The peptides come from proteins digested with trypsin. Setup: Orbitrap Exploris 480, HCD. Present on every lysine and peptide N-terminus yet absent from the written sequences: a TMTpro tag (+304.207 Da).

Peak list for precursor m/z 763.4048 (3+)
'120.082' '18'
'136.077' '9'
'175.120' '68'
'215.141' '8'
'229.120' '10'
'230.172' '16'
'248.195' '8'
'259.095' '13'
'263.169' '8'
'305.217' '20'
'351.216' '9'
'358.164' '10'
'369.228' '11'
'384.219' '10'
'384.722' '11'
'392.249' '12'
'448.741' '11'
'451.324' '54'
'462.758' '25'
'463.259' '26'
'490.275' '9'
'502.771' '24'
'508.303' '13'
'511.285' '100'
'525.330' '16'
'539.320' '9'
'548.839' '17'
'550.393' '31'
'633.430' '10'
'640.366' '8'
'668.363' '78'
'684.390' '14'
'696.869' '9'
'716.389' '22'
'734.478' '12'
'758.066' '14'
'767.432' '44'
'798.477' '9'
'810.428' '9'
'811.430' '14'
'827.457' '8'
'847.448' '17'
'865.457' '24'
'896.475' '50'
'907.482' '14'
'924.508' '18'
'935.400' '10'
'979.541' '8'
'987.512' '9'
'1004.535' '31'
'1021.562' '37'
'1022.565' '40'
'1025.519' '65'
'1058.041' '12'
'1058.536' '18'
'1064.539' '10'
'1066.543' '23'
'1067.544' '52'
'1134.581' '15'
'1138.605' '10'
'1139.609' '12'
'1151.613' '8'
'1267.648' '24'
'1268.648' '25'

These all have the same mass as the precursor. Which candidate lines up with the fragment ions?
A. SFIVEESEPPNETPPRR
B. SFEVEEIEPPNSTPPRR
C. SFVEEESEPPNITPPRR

Answer B: SFEVEEIEPPNSTPPRR.

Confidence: confident, 99%
Interpreted peaks: 175.120: y1; 525.330: y4; 263.169: y4++; 827.457: y7; 924.508: y8; 462.758: y8++; 1021.562: y9; 511.285: y9++; 696.869: y12++; 392.249: b1; 539.320: b2; 668.363: b3; 767.432: b4; 896.475: b5; 1025.519: b6; 1138.605: b7; 1267.648: b8; 508.303: y4-NH3; 810.428: y7-NH3; 907.482: y8-NH3; 1004.535: y9-NH3; 502.771: y9-NH3++; 640.366: a3; 229.120: int. EV; 259.095: int. EE; 351.216: int. PPR; 358.164: int. EVE; 120.082: Imm-F; 305.217: whole tag; 463.259: y8++ isotope; 1022.565: y9 isotope; 1139.609: b7 isotope; 1268.648: b8 isotope